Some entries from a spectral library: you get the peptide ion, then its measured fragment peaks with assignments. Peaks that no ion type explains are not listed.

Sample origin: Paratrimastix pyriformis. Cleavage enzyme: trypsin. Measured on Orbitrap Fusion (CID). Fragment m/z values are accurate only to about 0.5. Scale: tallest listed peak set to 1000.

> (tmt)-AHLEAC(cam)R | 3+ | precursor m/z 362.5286
[
110.1 <33> imm. H
175.2 <35> y1
219.8 <208> b2^2
273.2 <21> a1
276.2 <141> b3^2
301.3 <75> b1
324.8 <263> y5^2
335.3 <58> y2
340.9 <364> b4^2
356.7 <182> precursor-H2O^3
376.4 <40> b5^2
406.2 <555> y3
407.1 <98> y3 13C
438.3 <1000> b2
439.4 <109> b2 13C
535.3 <568> y4
536.4 <68> y4 13C
551.5 <39> b3
648.3 <93> y5
649.3 <17> y5 13C
]
How sure: 0.99

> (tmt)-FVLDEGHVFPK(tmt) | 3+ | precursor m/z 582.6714
[
358.4 <36> y1-H2O
376.3 <99> y1
428.9 <42> y5^2
473.3 <579> y2
474.2 <75> y2 13C
512.8 <45> y7-H2O^2
514.4 <1000> b7^2
521.8 <179> y7^2
563.8 <763> b8^2
602.4 <31> y3-H2O
620.5 <654> y3
637.5 <416> b9^2
704.4 <223> b4
705.5 <28> b4 13C
719.4 <181> y4
720.5 <26> y4 13C
833.6 <106> b5
890.5 <141> b6
891.6 <19> b6 13C
1027.6 <16> b7
]
How sure: 0.99